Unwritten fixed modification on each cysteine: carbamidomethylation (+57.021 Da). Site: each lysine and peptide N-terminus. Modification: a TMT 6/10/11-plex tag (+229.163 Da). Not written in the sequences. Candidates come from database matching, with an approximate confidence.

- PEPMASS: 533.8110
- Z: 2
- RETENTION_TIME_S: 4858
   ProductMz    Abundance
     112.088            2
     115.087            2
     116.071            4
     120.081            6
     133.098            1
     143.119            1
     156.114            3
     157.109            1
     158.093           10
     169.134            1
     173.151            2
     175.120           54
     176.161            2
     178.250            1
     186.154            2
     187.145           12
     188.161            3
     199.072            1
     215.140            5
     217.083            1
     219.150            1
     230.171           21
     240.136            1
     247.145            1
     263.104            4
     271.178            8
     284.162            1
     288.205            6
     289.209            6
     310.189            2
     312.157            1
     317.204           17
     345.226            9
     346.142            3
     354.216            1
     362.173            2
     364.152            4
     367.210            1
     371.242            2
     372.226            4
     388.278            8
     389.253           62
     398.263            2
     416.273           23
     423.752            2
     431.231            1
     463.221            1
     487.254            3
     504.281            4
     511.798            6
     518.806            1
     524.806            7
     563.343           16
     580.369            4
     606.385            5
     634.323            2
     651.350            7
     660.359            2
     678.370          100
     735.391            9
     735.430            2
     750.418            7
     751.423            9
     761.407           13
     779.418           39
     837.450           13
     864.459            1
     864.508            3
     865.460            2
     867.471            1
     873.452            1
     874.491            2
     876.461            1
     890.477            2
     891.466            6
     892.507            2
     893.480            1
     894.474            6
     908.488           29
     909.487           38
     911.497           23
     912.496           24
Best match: SVFDTIR (99%)
Calculated monoisotopic mass: 1065.6021 Da
Mass error: +5.0 ppm
Cleavages seen: 6 of 6
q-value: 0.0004
Neutral mass: 1065.607 Da
Identified fragments: y1 = 175.12 | y2 = 288.21 | y3 = 389.25 | y4 = 504.28 | y5 = 651.35 | y6 = 750.42 | b1 = 317.20 | b2 = 416.27 | b3 = 563.34 | b4 = 678.37 | b5 = 779.42 | b6 = 892.51 | y1-18 = 157.11 | y1-17 = 158.09 | y2-17 = 271.18 | y3-18 = 371.24 | y3-17 = 372.23 | y4-17 = 487.25 | y5-17 = 634.32 | b2-18 = 398.26 | b4-18 = 660.36 | b5-18 = 761.41 | b6-18 = 874.49 | a1 = 289.21 | a2 = 388.28 | a5 = 751.42 | a6 = 864.51 | parent-18(2+) = 524.81 | TI-28 internal = 187.15 | DT-18 internal = 199.07 | TI internal = 215.14 | DT internal = 217.08 | VF-28 internal = 219.15 | VF internal = 247.15 | FD internal = 263.10 | FDT-18 internal = 346.14 | VFD internal = 362.17 | FDT internal = 364.15 | VFDT internal = 463.22 | imm. R-17 = 112.09 | imm. F = 120.08 | whole tag = 230.17

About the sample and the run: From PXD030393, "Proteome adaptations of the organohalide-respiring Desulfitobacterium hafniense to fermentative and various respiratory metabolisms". The sample material stems from Desulfitobacterium hafniense DCB-2. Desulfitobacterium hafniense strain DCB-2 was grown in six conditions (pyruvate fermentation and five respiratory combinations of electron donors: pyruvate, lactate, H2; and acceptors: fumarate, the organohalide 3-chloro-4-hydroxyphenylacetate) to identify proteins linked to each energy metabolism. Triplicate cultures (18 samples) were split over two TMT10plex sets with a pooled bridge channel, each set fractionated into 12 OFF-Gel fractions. Sample details: strain: DCB-2; material: cells; extract: OFF-Gel peptide fraction; fraction: 04. Proteolytic enzyme: trypsin. Tandem mass spectra were obtained on Orbitrap Fusion Lumos by means of HCD fragmentation.